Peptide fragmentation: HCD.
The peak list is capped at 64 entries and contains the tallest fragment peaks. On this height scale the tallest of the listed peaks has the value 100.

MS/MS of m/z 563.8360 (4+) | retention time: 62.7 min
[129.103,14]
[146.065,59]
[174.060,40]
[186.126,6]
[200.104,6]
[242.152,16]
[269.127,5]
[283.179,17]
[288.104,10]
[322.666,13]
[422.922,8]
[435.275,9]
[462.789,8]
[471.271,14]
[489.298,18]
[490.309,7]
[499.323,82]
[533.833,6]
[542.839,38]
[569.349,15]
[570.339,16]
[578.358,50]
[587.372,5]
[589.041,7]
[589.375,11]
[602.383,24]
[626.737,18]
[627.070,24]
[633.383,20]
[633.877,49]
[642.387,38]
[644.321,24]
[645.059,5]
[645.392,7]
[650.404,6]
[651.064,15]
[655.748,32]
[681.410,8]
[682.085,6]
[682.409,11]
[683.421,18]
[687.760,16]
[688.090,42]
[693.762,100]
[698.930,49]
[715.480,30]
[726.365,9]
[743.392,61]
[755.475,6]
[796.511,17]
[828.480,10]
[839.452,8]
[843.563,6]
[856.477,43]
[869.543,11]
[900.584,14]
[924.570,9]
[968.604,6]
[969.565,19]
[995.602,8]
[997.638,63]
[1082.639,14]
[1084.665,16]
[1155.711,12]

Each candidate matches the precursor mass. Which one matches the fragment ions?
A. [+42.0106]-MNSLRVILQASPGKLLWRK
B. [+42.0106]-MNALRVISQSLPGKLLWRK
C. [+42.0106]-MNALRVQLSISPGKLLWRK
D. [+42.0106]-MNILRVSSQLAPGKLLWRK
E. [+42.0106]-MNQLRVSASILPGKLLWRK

A.

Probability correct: 99%
Marked peaks: y3 +WRK 489.298, y4 +L 602.383, y6 +KL 843.563, y7 +G 900.584, y8 +P 997.638, y8++ 499.323, y9 +S 1084.665, y9++ 542.839, y10 +A 1155.711, y10++ 578.358, y11++ +Q 642.387, y12++ +L 698.930, y13++ +I 755.475, y15+++ +RV 589.041, y16+++ +L 626.737, y17+++ +S 655.748, y18+++ +N 693.762, b1 +[+42.0106]-M 174.060, b2 +N 288.104, b5 +SLR 644.321, b5++ 322.666, b6 +V 743.392, b7 +I 856.477, b8 +L 969.565, y1-H2O 129.103, y9-H2O++ 533.833, y10-H2O++ 569.349, y11-H2O++ 633.383, y11-NH3++ 633.877, b6-NH3 726.365, b7-NH3 839.452, a1 146.065, a7 828.480, internal-GK 186.126, internal-QA 200.104, internal-LQ 242.152, internal-PGK 283.179, internal-NSLR 471.271, y15+++ isotope 589.375, y16+++ isotope 627.070